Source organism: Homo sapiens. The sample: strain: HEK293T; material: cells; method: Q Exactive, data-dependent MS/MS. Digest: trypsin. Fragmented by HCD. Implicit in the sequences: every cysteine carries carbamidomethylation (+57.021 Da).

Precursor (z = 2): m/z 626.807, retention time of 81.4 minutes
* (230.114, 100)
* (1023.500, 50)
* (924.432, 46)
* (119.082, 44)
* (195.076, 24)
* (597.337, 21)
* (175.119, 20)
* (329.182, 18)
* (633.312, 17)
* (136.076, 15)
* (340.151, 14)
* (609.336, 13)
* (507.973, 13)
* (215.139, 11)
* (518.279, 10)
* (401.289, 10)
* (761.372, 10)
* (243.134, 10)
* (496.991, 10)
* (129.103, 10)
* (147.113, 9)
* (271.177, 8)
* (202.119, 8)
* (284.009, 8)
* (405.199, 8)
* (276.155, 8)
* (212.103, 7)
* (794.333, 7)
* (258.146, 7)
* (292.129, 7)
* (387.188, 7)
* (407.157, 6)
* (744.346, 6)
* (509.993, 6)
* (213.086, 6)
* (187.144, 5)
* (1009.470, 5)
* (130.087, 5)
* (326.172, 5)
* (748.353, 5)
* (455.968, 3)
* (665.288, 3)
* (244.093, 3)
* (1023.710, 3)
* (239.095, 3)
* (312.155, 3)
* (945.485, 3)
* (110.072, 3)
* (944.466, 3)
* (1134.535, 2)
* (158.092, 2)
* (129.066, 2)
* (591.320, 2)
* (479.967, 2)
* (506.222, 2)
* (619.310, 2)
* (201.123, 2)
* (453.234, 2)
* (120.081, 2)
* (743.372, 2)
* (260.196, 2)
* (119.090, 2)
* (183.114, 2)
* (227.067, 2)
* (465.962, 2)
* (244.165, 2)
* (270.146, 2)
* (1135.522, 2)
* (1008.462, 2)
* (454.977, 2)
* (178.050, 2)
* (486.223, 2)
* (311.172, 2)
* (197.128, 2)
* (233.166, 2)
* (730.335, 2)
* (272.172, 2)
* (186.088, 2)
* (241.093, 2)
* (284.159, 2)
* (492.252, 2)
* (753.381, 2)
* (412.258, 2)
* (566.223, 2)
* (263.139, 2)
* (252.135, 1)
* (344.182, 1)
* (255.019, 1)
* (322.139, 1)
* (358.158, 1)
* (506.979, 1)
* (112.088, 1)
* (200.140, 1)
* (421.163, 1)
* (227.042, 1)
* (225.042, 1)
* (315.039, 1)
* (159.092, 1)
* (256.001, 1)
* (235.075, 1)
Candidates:
1. TQVYQDLEEK [very strong]
PTMs: none; Formula: C54H85N13O21; Monoisotopic mass: 1251.5983 Da; Cleavages seen: 8 of 9; From protein: Probable ribonuclease ZC3H12C (ZC3H12C, Q9C0D7); Location: 497-506
Fragment ions: 129.103 y1-H2O | 130.087 y1-NH3 | 136.076 immonium Y | 147.113 y1 | 202.119 a2 | 212.103 b2-H2O | 213.086 b2-NH3 | 215.139 internal LE-CO | 230.114 b2 | 243.134 internal LE | 244.093 internal QD | 258.146 y2-H2O | 263.139 internal VY | 276.155 y2 | 292.129 internal YQ | 311.172 b3-H2O | 312.155 b3-NH3 | 329.182 b3 | 340.151 internal DLE-H2O | 358.158 internal DLE | 387.188 y3-H2O | 405.199 y3 | 407.157 internal YQD | 486.223 internal QDLE | 506.222 internal VYQD | 518.279 y4 | 633.312 y5 | 744.346 y6-NH3 | 761.372 y6 | 924.432 y7 | 1023.500 y8 | 1134.535 y9-NH3